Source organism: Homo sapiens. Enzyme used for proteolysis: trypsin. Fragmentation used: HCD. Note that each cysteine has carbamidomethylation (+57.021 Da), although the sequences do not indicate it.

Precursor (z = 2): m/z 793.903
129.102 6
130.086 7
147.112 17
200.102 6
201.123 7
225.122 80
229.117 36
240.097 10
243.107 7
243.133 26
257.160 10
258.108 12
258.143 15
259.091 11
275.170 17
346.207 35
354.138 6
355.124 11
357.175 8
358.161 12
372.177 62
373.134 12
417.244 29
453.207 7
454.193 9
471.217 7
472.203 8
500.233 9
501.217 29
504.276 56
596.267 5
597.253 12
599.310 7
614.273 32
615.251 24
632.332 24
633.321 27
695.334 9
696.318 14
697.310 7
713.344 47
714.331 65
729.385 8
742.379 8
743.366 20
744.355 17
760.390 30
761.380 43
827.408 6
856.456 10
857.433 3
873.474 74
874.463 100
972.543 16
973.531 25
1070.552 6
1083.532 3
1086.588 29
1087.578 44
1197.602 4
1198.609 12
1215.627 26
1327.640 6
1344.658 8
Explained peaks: 147.112 y_1+, 275.170 y_2+, 346.207 y_3+, 417.244 y_4+, 504.276 y_5+, 632.332 y_6+, 760.390 y_7+, 873.474 y_8+, 972.543 y_9+, 1086.588 y_10+, 1083.532 b_9+, 129.102 y_1-H2O+, 130.086 y_1-NH3+, 257.160 y_2-H2O+, 258.143 y_2-NH3+, 742.379 y_7-H2O+, 743.366 y_7-NH3+, 856.456 y_8-NH3+, 599.310 y_11-NH3++, 697.310 b_6-NH3+, 357.175 int. VEQ, 471.217 int. VEQN
Rank 1: [+43.0058]-TVEQNVLQQSAAQK (good)
Modified residues: carbamylation on the N-terminus
Matched intensity: 32%
Bond coverage: 10 of 13
Protein's organism: Homo sapiens
Residues whose order the peaks leave open: T1-Q4